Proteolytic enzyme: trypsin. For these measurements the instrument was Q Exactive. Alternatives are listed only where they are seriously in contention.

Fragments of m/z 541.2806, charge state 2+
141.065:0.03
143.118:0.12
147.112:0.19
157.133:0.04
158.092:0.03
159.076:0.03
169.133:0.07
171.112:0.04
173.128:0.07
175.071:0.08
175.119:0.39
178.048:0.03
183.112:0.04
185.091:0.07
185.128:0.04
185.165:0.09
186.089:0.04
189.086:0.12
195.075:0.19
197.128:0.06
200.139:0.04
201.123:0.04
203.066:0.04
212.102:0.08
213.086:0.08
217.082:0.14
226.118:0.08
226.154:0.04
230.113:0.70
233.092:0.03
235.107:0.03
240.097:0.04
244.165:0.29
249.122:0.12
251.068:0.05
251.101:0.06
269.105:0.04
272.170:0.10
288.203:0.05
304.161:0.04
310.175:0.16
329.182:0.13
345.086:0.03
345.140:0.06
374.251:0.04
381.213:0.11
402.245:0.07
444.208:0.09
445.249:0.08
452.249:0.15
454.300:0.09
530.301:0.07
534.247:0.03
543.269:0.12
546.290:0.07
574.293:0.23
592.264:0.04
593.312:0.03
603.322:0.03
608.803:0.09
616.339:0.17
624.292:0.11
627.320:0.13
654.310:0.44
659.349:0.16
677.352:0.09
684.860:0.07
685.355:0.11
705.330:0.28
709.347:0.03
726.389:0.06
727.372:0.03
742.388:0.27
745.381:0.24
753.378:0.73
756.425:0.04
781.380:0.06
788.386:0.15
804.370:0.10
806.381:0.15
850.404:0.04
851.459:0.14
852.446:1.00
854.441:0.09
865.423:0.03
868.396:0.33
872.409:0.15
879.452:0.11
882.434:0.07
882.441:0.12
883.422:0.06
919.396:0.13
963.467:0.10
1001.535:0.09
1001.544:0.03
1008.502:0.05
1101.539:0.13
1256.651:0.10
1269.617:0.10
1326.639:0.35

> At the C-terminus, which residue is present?
That is lysine (K).

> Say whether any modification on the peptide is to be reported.
The answer is no.

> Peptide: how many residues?
Residues: 10.

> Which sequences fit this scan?
TQVVSDAAYK (99%)

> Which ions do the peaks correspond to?
y1 = 147.112 | b2-H2O = 212.102 | b2-NH3 = 213.086 | b2 = 230.113 | y2 = 310.175 | b3 = 329.182 | internal SDAA = 345.140 | y3 = 381.213 | y4 = 452.249 | y6 = 654.310 | y7 = 753.378 | y8 = 852.446

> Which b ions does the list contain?
b2 and b3.